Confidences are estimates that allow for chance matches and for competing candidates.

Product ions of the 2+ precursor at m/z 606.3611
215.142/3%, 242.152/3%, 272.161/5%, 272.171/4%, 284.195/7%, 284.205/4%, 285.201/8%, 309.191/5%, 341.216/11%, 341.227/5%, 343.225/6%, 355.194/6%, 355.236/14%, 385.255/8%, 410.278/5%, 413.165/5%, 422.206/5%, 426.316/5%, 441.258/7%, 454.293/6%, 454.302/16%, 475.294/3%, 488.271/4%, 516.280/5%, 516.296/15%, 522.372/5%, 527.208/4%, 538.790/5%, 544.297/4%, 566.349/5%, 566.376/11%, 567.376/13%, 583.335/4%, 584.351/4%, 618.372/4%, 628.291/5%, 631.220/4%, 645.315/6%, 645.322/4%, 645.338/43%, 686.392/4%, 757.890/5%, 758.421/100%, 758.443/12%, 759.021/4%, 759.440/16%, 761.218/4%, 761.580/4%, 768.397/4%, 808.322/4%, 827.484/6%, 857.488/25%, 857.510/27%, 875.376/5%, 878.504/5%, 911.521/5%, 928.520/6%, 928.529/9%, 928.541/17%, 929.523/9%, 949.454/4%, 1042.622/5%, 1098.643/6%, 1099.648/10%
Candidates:
1. LGLAVIEMIPR, firm
Theoretical neutral mass: 1210.7108 Da
Error: -2.6 ppm
Bond coverage: 8 of 10
From protein: N(4)-bis(Aminopropyl)spermidine synthase (NEF87_000160, A0ABY6HK21)
Precursor neutral mass: 1210.708 Da
Identified fragments:
215.142/3% (n/a), 242.152/3% (internal-GLA), 272.161/5% (n/a), 272.171/4% (y2), 284.195/7% (b3), 284.205/4% (n/a), 285.201/8% (n/a), 309.191/5% (n/a), 341.216/11% (internal-GLAV), 341.227/5% (n/a), 343.225/6% (n/a), 355.194/6% (n/a), 355.236/14% (b4), 385.255/8% (y3), 410.278/5% (n/a), 413.165/5% (n/a), 422.206/5% (n/a), 426.316/5% (n/a), 441.258/7% (n/a), 454.293/6% (n/a), 454.302/16% (b5), 475.294/3% (n/a), 488.271/4% (n/a), 516.280/5% (n/a), 516.296/15% (y4), 522.372/5% (n/a), 527.208/4% (n/a), 538.790/5% (n/a), 544.297/4% (n/a), 566.349/5% (n/a), 566.376/11% (n/a), 567.376/13% (n/a), 583.335/4% (n/a), 584.351/4% (n/a), 618.372/4% (n/a), 628.291/5% (n/a), 631.220/4% (n/a), 645.315/6% (n/a), 645.322/4% (n/a), 645.338/43% (y5), 686.392/4% (n/a), 757.890/5% (n/a), 758.421/100% (y6), 758.443/12% (n/a), 759.021/4% (n/a), 759.440/16% (n/a), 761.218/4% (n/a), 761.580/4% (n/a), 768.397/4% (n/a), 808.322/4% (n/a), 827.484/6% (n/a), 857.488/25% (y7), 857.510/27% (n/a), 875.376/5% (n/a), 878.504/5% (n/a), 911.521/5% (n/a), 928.520/6% (n/a), 928.529/9% (y8), 928.541/17% (n/a), 929.523/9% (n/a), 949.454/4% (n/a), 1042.622/5% (n/a), 1098.643/6% (y10), 1099.648/10% (n/a)

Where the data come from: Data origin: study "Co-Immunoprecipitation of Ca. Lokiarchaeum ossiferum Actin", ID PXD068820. Species of origin: Candidatus Lokiarchaeum ossiferum. Digestion protease: trypsin. Mass spectrometer: timsTOF HT.